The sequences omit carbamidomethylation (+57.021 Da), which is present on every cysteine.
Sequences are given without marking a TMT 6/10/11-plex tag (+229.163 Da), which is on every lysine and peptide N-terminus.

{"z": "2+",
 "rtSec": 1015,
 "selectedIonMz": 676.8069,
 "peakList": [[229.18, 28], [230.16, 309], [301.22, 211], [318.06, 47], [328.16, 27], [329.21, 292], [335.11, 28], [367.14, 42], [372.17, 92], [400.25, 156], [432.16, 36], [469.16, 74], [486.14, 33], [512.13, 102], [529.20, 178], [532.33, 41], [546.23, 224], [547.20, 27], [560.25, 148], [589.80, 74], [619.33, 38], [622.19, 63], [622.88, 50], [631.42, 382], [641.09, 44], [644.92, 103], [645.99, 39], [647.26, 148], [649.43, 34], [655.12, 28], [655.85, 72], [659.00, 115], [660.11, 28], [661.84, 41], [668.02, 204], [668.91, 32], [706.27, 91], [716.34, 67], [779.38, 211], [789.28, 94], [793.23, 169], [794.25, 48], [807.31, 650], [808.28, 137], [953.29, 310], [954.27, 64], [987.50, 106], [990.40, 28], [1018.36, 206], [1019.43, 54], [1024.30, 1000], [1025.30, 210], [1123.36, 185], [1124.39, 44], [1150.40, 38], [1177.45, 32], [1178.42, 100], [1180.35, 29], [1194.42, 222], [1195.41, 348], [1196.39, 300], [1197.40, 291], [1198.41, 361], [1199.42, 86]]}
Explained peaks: a1 = 301.22, y2-NH3 = 318.06, b1 = 329.21, y2 = 335.11, a2 = 372.17, b2 = 400.25, y3-NH3 = 432.16, y4-NH3 = 529.20, a3 = 532.33, y4 = 546.23, y4 isotope = 547.20, b3 = 560.25, a4 = 619.33, b4 = 647.26, precursor-H2O^2+ = 668.02, y5 = 706.27, b5-H2O = 789.28, y6 = 793.23, y6 isotope = 794.25, b5 = 807.31, b5 isotope = 808.28, y7 = 953.29, y7 isotope = 954.27, a7 = 990.40, b7 = 1018.36, b7 isotope = 1019.43, y8 = 1024.30, y8 isotope = 1025.30, a8 = 1150.40, b8 = 1178.42
Sequence: VACSCPNCR (99%)
Formula: C49[13C]4H90N17[15N]O17S3 | Precursor mass error: -0.4 ppm | Intensity explained: 56% | Backbone bonds with an ion: 7 of 8 | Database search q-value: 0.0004 | Source protein: Transcription factor Sp4 (Sp4, Q62445) | Position in protein: 621-629 | Taxon: Mus musculus | Precursor neutral mass: 1351.599 Da

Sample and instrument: The sample material stems from Mus musculus. Proteins were subjected to digestion with trypsin. Instrument = Orbitrap Fusion Lumos; fragmentation = CID. Fragments were measured at unit resolution, so match them within 0.5 m/z.